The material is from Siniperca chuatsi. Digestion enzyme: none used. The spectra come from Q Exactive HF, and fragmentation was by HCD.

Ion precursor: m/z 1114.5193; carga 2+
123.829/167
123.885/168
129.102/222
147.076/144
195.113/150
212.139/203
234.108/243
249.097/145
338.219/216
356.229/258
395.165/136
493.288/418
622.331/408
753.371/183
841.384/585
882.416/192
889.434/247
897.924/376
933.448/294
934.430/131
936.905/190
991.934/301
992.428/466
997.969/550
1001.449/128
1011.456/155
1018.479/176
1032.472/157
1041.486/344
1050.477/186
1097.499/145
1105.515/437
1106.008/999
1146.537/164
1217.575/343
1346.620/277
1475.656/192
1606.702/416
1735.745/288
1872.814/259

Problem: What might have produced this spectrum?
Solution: KVQHEMEEAQERADIAESQ (confidence 99%)

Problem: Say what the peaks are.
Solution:
1106.008: prec-NH3++
841.384: b14++
997.969: b17++
992.428: y17-NH3++
1105.515: prec-H2O++
493.288: b4
1606.702: y14
622.331: b5
897.924: b15++
1041.486: b18++
1217.575: y11
991.934: y17-H2O++
933.448: b16++
1735.745: y15
1346.620: y12
1872.814: y16
356.229: b3
889.434: y8
234.108: y2
338.219: b3-H2O
1475.656: y13
882.416: b7
936.905: y16++
1050.477: y18++
753.371: b6
1018.479: y9
1146.537: y10
1032.472: b18-H2O++
1011.456: b8
147.076: y1
395.165: internal-QHE
1001.449: y9-NH3

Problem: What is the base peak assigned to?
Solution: For m/z 1106.008, the assignment is prec-NH3++: the whole peptide after loss of ammonia.